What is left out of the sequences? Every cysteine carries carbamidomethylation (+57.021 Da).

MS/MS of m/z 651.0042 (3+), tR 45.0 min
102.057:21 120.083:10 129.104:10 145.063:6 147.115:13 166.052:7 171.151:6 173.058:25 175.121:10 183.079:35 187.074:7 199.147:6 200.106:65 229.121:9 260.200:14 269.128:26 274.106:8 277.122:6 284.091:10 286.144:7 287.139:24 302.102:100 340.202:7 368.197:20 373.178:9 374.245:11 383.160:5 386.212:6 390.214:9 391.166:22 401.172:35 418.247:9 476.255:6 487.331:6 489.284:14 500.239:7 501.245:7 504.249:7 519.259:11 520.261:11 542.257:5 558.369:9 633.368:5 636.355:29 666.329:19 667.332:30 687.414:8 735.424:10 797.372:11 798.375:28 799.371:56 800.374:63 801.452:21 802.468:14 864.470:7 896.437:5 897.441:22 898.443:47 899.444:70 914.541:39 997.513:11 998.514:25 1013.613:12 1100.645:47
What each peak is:
102.057: imm. E
120.083: imm. F
175.121: y1
418.247: y4
489.284: y5
636.355: y6
735.424: y7
864.470: y8
Sequence: KINVNTECQEVFAAATR
Conf.: good, 90%
Modified residues: only the fixed ones; Chemical formula: C82H135N25O28S; Monoisotopic mass: 1949.9629 Da; Share of listed intensity explained: 9%; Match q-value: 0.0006; Order not fixed by the main ion series: K1-Q9, A14-T16

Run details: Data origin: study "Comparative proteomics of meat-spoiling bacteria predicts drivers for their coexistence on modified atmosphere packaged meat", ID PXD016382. Sample details: material: bacterial cells; medium: meat simulation medium; time: exponential growth phase. Digestion was done with trypsin. Instrument and fragmentation method: Q Exactive HF-X, HCD.